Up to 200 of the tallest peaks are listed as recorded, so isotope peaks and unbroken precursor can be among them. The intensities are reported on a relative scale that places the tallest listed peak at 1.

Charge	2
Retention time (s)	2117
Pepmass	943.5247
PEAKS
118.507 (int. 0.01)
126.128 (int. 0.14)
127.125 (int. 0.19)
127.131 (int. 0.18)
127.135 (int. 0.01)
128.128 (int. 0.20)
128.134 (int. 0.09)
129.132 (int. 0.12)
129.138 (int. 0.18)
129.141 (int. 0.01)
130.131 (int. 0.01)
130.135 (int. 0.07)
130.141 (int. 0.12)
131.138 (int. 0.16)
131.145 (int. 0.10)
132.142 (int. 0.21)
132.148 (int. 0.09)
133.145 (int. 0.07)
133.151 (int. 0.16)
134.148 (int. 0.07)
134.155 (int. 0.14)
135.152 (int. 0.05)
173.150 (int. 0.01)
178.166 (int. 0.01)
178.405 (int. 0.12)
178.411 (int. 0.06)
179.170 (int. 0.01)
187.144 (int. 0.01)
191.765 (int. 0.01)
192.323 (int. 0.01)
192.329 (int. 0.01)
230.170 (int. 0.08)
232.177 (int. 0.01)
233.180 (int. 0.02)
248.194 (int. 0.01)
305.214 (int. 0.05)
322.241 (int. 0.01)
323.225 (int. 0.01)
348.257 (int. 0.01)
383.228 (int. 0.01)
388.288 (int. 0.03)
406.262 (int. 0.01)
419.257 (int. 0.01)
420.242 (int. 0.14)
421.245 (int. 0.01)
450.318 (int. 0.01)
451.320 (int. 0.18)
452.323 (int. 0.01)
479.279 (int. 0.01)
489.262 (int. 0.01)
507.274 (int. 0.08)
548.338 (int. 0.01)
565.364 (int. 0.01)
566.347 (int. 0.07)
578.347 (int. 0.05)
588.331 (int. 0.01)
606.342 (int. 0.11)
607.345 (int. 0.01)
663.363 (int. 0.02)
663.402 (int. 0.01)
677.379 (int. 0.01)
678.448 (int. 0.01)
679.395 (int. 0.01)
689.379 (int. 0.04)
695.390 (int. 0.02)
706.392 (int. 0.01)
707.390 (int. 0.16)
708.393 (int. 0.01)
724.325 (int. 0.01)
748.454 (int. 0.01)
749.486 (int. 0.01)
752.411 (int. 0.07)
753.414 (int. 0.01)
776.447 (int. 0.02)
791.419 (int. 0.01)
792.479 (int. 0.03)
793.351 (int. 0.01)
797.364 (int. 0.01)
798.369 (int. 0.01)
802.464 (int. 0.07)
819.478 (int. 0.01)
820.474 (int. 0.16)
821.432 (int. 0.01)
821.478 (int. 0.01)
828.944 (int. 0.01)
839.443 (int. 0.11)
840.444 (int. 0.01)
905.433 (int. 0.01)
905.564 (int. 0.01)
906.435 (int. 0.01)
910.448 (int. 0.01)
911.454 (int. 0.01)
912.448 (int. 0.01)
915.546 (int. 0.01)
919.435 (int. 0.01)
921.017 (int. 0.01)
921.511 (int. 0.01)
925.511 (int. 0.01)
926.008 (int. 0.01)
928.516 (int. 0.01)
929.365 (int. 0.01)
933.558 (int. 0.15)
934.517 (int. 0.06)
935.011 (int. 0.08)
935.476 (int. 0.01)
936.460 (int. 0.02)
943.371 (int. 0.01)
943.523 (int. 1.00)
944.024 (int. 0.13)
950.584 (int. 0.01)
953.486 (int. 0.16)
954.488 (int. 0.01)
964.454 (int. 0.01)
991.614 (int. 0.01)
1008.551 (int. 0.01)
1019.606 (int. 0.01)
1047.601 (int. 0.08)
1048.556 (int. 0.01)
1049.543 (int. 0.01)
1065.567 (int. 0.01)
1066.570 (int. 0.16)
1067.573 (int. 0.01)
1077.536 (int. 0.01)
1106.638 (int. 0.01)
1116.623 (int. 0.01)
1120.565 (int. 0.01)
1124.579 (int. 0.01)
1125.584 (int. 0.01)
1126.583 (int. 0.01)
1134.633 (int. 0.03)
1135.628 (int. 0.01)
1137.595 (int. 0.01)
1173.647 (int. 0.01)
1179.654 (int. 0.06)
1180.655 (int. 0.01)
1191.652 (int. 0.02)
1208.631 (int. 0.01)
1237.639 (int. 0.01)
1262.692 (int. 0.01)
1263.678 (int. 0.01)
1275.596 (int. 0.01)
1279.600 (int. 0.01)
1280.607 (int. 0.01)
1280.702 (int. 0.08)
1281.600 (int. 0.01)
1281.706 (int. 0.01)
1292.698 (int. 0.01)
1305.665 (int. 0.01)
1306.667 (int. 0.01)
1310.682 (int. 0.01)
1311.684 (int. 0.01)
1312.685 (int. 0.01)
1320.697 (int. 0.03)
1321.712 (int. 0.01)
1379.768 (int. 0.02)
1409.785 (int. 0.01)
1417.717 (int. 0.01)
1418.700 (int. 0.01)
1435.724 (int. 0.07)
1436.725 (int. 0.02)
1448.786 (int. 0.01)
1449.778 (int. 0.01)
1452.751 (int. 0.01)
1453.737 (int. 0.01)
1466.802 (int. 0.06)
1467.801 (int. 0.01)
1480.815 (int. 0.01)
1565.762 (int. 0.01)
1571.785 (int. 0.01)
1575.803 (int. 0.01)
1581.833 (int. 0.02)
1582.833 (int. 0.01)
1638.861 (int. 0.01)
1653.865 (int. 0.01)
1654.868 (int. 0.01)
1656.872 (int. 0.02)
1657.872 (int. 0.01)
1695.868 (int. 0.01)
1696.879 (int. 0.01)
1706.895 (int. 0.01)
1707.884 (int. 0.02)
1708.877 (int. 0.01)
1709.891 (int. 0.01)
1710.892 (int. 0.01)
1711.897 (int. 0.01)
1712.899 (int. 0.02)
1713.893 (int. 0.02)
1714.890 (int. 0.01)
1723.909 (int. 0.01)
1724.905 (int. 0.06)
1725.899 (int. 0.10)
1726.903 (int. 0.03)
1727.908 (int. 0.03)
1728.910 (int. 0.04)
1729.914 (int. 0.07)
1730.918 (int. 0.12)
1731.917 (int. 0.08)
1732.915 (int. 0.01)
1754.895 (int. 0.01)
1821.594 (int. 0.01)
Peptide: (+304.21)-DSVTILNSGEDK(+304.21) (prob. 99%)
PTMs: a TMTpro tag on the N-terminus and a TMTpro tag on K12; Chemical formula: C68[13C]14H138N16[15N]4O29; Theoretical neutral mass: 1885.0290 Da; Cleavages seen: 11 of 11; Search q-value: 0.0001; Taxon: Homo sapiens; Neutral mass: 1885.035 Da
Interpreted peaks:
| m/z | ion |
|---|---|
| 126.128 | reporter ion |
| 127.125 | reporter ion |
| 127.131 | reporter ion |
| 127.135 | reporter ion |
| 128.128 | reporter ion |
| 128.134 | reporter ion |
| 129.132 | reporter ion |
| 129.138 | reporter ion |
| 129.141 | reporter ion |
| 130.131 | reporter ion |
| 130.135 | reporter ion |
| 130.141 | reporter ion |
| 131.138 | reporter ion |
| 131.145 | reporter ion |
| 132.142 | reporter ion |
| 132.148 | reporter ion |
| 133.145 | reporter ion |
| 133.151 | reporter ion |
| 134.148 | reporter ion |
| 134.155 | reporter ion |
| 135.152 | reporter ion |
| 305.214 | cleaved tag |
| 420.242 | b1 |
| 421.245 | b1+i |
| 451.320 | y1 |
| 452.323 | y1+i |
| 479.279 | a2 |
| 489.262 | b2-18 |
| 507.274 | b2 |
| 548.338 | y2-18 |
| 566.347 | y2 |
| 578.347 | a3 |
| 588.331 | b3-18 |
| 606.342 | b3 |
| 607.345 | b3+i |
| 677.379 | y3-18 |
| 679.395 | a4 |
| 689.379 | b4-18 |
| 695.390 | y3 |
| 707.390 | b4 |
| 708.393 | b4+i |
| 752.411 | y4 |
| 753.414 | y4+i |
| 792.479 | a5 |
| 802.464 | b5-18 |
| 820.474 | b5 |
| 821.432 | y5-18 |
| 821.478 | b5+i |
| 839.443 | y5 |
| 840.444 | y5+i |
| 905.564 | a6 |
| 915.546 | b6-18 |
| 933.558 | b6 |
| 934.517 | precursor-18^2 |
| 935.011 | precursor-17^2 |
| 935.476 | y6-18 |
| 936.460 | y6-17 |
| 943.523 | precursor^2 |
| 944.024 | precursor^2+i |
| 953.486 | y6 |
| 954.488 | y6+i |
| 1019.606 | a7 |
| 1047.601 | b7 |
| 1048.556 | y7-18 |
| 1049.543 | y7-17 |
| 1066.570 | y7 |
| 1067.573 | y7+i |
| 1106.638 | a8 |
| 1116.623 | b8-18 |
| 1134.633 | b8 |
| 1135.628 | b8+i |
| 1173.647 | b9-18 |
| 1179.654 | y8 |
| 1180.655 | y8+i |
| 1191.652 | b9 |
| 1262.692 | y9-18 |
| 1263.678 | y9-17 |
| 1280.702 | y9 |
| 1281.706 | y9+i |
| 1292.698 | a10 |
| 1320.697 | b10 |
| 1379.768 | y10 |
| 1417.717 | b11-18 |
| 1418.700 | b11-17 |
| 1435.724 | b11 |
| 1436.725 | b11+i |
| 1448.786 | y11-18 |
| 1449.778 | y11-17 |
| 1466.802 | y11 |
| 1467.801 | y11+i |

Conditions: The biological source of the sample is Homo sapiens. Proteolysis was carried out with trypsin. These are HCD spectra acquired on Orbitrap Fusion Lumos.